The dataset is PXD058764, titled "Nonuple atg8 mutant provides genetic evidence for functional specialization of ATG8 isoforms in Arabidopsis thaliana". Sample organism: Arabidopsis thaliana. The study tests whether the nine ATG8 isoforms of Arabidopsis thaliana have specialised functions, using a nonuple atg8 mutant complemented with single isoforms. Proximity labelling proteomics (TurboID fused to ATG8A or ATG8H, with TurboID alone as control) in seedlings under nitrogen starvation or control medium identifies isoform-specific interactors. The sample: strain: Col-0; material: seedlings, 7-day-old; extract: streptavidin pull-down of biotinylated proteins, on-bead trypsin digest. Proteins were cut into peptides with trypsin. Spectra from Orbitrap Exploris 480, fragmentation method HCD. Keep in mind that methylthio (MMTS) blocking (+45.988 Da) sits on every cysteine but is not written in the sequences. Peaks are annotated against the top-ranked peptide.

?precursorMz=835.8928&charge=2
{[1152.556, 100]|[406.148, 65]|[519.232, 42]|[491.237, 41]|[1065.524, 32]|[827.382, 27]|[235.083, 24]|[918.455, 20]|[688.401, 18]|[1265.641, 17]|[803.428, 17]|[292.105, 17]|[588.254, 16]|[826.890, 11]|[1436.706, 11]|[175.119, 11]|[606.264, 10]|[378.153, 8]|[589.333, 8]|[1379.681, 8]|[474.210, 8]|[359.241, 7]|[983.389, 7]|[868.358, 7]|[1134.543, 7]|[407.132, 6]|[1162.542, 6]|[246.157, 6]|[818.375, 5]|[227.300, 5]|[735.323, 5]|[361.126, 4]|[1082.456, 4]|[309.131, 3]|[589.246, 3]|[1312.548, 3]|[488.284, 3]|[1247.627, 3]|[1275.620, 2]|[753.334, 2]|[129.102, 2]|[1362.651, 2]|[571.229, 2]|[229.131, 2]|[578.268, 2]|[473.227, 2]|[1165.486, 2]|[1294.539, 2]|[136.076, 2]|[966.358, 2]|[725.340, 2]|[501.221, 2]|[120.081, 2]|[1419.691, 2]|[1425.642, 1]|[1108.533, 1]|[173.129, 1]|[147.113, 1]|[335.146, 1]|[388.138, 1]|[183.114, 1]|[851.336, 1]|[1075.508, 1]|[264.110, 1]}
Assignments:
| m/z | ion |
|---|---|
| 175.119 | y1 +R |
| 246.157 | y2 +A |
| 359.241 | y3 +I |
| 488.284 | y4 +E |
| 589.333 | y5 +T |
| 688.401 | y6 +V |
| 803.428 | y7 +D |
| 918.455 | y8 +D |
| 1065.524 | y9 +F |
| 1152.556 | y10 +S |
| 1265.641 | y11 +I |
| 1379.681 | y12 +N |
| 1436.706 | y13 +G |
| 235.083 | b2 +HN(-17.03) |
| 292.105 | b3 +G |
| 406.148 | b4 +N |
| 519.232 | b5 +I |
| 606.264 | b6 +S |
| 753.334 | b7 +F |
| 868.358 | b8 +D |
| 983.389 | b9 +D |
| 1082.456 | b10 +V |
| 1312.548 | b12 +TE |
| 1425.642 | b13 +I |
| 229.131 | y2-NH3 |
| 1134.543 | y10-H2O |
| 1247.627 | y11-H2O |
| 1362.651 | y12-NH3 |
| 1419.691 | y13-NH3 |
| 388.138 | b4-H2O |
| 501.221 | b5-H2O |
| 588.254 | b6-H2O |
| 735.323 | b7-H2O |
| 851.336 | b8-NH3 |
| 966.358 | b9-NH3 |
| 1165.486 | b11-H2O |
| 1294.539 | b12-H2O |
| 264.110 | a3 |
| 378.153 | a4 |
| 491.237 | a5 |
| 578.268 | a6 |
| 725.340 | a7 |
| 826.890 | prec-H2O++ |
| 827.382 | prec-NH3++ |
| 120.081 | immonium F |
Rank 1: HN(-17.03)GNISFDDVTEIAR
Est. probability: 75%
Neutral mass: 1669.771 Da